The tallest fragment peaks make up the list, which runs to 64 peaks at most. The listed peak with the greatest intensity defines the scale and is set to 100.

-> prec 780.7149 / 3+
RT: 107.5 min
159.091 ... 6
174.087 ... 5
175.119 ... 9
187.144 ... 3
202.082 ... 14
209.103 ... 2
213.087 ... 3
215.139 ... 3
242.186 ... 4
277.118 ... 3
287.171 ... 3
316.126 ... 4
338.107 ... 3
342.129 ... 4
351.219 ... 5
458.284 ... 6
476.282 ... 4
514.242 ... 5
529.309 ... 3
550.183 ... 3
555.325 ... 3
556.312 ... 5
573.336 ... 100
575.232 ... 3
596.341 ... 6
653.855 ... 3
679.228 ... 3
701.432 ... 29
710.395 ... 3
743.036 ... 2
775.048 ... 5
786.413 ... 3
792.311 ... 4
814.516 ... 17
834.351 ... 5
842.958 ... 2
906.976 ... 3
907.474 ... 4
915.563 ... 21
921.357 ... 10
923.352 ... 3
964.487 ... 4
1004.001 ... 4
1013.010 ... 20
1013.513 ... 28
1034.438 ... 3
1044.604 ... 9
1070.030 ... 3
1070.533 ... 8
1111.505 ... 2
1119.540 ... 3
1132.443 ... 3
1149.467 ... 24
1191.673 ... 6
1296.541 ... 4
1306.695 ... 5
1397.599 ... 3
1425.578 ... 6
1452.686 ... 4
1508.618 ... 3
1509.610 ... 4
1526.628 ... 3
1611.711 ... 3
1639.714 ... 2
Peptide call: NSNPDEIEIDFETLKPSTLR + a sodium ion in place of a proton (+21.982 Da) (site open) (0.90)
Protein: Bromodomain-containing protein 4 (BRD4, O60885)
Position in protein: 646-665
Organism: Homo sapiens
Precursor neutral mass: 2339.123 Da
Fragment matches: {"174.087": "a2", "175.119": "y1", "187.144": "internal TL-CO", "202.082": "b2", "213.087": "internal PD", "215.139": "internal TL", "242.186": "internal LK", "277.118": "internal FE", "287.171": "y5^2", "316.126": "b3", "351.219": "y6^2", "458.284": "y8^2", "476.282": "y4", "555.325": "y5-H2O", "556.312": "y5-NH3", "573.336": "y5", "596.341": "y10^2", "653.855": "y11^2", "679.228": "b6", "701.432": "y6", "710.395": "y12^2", "775.048": "p-NH3^3", "792.311": "b7", "814.516": "y7", "906.976": "y15^2", "907.474": "y15^2+i", "915.563": "y8", "921.357": "b8", "964.487": "y16^2", "1004.001": "y17-H2O^2", "1013.010": "y17^2", "1013.513": "y17^2+i", "1034.438": "b9", "1044.604": "y9", "1070.030": "y18^2", "1070.533": "y18^2+i", "1132.443": "b10-NH3", "1149.467": "b10", "1191.673": "y10", "1296.541": "b11", "1306.695": "y11", "1425.578": "b12", "1508.618": "b13-H2O", "1509.610": "b13-NH3", "1526.628": "b13", "1611.711": "a14", "1639.714": "b14"}

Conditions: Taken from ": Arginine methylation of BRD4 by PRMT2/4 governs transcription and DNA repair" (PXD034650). Organism of origin: Homo sapiens. The sample: strain: HEK293T; material: Myc-BRD4 immunoprecipitate gel band; genotype: overexpression of Myc-BRD4. The digestion used trypsin. Instrument and fragmentation method: Orbitrap Fusion Lumos, HCD.